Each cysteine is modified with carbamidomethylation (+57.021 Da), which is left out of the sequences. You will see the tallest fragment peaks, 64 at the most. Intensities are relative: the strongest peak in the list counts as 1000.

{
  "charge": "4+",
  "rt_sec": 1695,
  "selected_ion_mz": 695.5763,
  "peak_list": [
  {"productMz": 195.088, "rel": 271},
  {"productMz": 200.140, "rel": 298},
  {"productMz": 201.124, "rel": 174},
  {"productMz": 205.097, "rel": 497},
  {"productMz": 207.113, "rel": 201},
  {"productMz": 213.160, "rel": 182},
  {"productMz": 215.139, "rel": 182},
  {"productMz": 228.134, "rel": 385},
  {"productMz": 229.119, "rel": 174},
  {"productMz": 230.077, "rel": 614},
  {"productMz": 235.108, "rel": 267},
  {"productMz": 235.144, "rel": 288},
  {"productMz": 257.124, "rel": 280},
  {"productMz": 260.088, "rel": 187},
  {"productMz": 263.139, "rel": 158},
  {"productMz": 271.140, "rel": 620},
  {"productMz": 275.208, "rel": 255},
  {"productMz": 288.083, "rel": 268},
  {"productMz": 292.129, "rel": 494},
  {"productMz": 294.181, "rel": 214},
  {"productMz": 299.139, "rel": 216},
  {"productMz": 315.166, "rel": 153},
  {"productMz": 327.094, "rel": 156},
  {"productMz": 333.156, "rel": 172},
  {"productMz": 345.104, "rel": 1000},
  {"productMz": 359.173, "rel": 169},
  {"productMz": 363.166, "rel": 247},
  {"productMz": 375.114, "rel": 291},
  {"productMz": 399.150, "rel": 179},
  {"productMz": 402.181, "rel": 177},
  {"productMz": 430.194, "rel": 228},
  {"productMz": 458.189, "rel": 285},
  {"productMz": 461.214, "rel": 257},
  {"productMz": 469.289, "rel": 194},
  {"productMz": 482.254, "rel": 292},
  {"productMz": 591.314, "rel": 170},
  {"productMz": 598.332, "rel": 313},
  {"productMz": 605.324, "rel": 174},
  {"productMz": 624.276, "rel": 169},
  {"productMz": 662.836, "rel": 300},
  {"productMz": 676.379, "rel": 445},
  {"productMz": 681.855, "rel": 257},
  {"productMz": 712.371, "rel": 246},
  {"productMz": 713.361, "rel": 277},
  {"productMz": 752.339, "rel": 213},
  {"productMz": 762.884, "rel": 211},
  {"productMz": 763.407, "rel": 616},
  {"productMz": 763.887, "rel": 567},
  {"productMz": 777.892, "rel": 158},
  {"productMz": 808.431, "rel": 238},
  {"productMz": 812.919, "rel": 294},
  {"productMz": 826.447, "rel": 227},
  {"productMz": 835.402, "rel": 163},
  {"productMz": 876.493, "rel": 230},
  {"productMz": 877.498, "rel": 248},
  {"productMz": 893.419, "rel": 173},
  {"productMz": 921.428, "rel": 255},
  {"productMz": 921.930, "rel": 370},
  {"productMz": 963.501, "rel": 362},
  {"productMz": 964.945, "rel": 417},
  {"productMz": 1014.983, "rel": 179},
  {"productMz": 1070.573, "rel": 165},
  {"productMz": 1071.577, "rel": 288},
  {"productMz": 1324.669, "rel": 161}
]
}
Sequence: GFGQAYQVSGDDMVDFVHLDEGHKK, very high
Modifications: none
Mass error: +1.9 ppm
Cleavages seen: 17 of 24
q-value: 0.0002
Residues the ladder does not order: G1-F2, G3-A5, G10-D11, F16-V17, G22-H23
Peaks accounted for: 205.097: b2, 257.124: int(GQA), 260.088: int(SGD), 275.208: y2, 288.083: int(GDD), 315.166: int(QVS), 333.156: int(FGQ), 363.166: int(QAY), 375.114: int(SGDD), 461.214: b5, 469.289: y4, 482.254: y8(2+), 598.332: y5, 605.324: y10(2+), 624.276: b6, 662.836: y11(2+), 712.371: y12(2+), 713.361: y6, 752.339: b7, 777.892: y13(2+), 808.431: y7-H2O, 826.447: y7, 835.402: y14(2+), 921.428: y16(2+), 921.930: y16(2+) M+1, 963.501: y8, 964.945: y17(2+), 1324.669: y11
Looks chimeric with: DGGDLVYYQGHISPGIYAR, charge 3, m/z 694.34; its peaks: 230.077: b3, 345.104: b4, 458.189: b5, 676.379: y6, 763.407: y7, 876.493: y8, 1070.573: y10

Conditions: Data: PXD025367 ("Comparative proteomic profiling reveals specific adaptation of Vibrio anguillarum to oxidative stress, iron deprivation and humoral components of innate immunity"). The sample was obtained from Vibrio anguillarum. The study examines how the fish pathogen Vibrio anguillarum adapts its proteome to conditions mimicking vibriosis: growth phase, oxidative stress, iron limitation and exposure to salmon serum (complement). Cell pellets and secretomes were profiled by label-free proteomics. Protease: trypsin. Fragmentation by HCD; spectra measured on Q Exactive.